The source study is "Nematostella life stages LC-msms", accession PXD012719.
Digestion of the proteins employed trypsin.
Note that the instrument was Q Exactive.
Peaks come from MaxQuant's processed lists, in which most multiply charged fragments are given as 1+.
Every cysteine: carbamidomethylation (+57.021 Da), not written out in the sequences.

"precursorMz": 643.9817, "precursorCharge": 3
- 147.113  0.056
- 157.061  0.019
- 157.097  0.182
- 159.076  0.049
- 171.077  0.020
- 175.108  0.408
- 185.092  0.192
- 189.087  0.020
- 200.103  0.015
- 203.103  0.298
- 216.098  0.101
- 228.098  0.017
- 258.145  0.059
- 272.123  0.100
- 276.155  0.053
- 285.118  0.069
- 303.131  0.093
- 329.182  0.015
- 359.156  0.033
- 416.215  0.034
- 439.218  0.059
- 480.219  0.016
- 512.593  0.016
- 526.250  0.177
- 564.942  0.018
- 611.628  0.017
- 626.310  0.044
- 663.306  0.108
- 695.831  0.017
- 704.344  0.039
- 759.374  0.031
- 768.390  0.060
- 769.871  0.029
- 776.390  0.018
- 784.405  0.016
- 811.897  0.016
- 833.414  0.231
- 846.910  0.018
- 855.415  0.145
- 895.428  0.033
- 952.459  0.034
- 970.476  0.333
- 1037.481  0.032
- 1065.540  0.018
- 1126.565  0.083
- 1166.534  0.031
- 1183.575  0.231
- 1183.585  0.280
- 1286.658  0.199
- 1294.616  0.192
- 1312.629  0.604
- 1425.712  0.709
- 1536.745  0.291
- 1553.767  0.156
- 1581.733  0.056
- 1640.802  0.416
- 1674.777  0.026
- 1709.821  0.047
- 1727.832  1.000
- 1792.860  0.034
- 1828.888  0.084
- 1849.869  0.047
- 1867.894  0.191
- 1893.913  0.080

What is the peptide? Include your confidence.
TTSSQIEGGVHGLHSYEK
Certainty: firm, 99%
Alternatives: -

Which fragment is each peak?
1727.832: y(16)
1425.712: y(13)
1312.629: y(12)
1640.802: y(15)
175.108: a(2)
970.476: y(8)
203.103: b(2)
1536.745: y(14)-NH3
1183.585: y(11)
833.414: y(7)
1294.616: y(12)-H2O
185.092: b(2)-H2O
157.097: int GV
526.250: y(4)
1553.767: y(14)
855.415: y(16)-H2O^2+
663.306: y(5)
216.098: int SQ
272.123: b(3)-H2O
303.131: int SSQ
1828.888: y(17)
1126.565: y(10)
285.118: int SSQ-H2O
768.390: y(14)-H2O^2+
439.218: y(3)
258.145: y(2)-H2O
147.113: y(1)
276.155: y(2)
1709.821: y(16)-H2O
952.459: y(8)-H2O
416.215: int SSQI
359.156: b(4)-H2O
759.374: y(6)-NH3
189.087: int TS
171.077: int TS-H2O
776.390: y(6)
811.897: y(15)-H2O^2+
329.182: int SQI